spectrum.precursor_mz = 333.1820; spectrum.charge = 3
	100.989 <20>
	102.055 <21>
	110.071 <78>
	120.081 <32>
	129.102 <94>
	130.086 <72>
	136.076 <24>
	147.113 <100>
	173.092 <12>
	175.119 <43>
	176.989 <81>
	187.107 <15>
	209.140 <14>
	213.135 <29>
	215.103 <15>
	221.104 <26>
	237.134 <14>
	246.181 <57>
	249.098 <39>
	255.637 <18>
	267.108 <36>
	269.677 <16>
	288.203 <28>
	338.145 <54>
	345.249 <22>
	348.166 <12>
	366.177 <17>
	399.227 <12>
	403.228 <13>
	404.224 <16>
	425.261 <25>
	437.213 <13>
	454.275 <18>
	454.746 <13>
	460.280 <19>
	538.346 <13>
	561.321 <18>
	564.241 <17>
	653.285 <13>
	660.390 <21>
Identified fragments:
147.113,y1 +K
246.181,y2 +V
345.249,y3 +V
460.280,y4 +D
561.321,y5 +T
660.390,y6 +V
399.227,y7^2+ +H
338.145,b3 +AEH
437.213,b4 +V
653.285,b6 +TD
129.102,y1-18
130.086,y1-17
454.746,y8-18^2+
173.092,a2
187.107,internal DV-28
209.140,internal HV-28
215.103,internal DV
237.134,internal HV
249.098,internal EH-18
267.108,internal EH
348.166,internal EHV-18
366.177,internal EHV
102.055,immonium E
110.071,immonium H
Best hit: AEHVTDVVK
Match probability: 0.99
Runners-up: none found
Mods: none; Molecular formula: C43H72N12O15; Precursor mass error: +0.2 ppm; Matched intensity: 65%; Cleavages seen: 7 of 8; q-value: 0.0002; Residues the ladder does not order: A1-E2

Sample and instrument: The material is from Homo sapiens. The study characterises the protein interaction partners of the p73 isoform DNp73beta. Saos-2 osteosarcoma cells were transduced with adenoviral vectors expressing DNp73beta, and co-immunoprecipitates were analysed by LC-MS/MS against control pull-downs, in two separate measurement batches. Sample conditions: strain: Saos-2; material: cells; genotype: adenoviral overexpression of DNp73beta; extract: co-immunoprecipitate. Digested with trypsin. Run on Q Exactive HF, fragmented with HCD.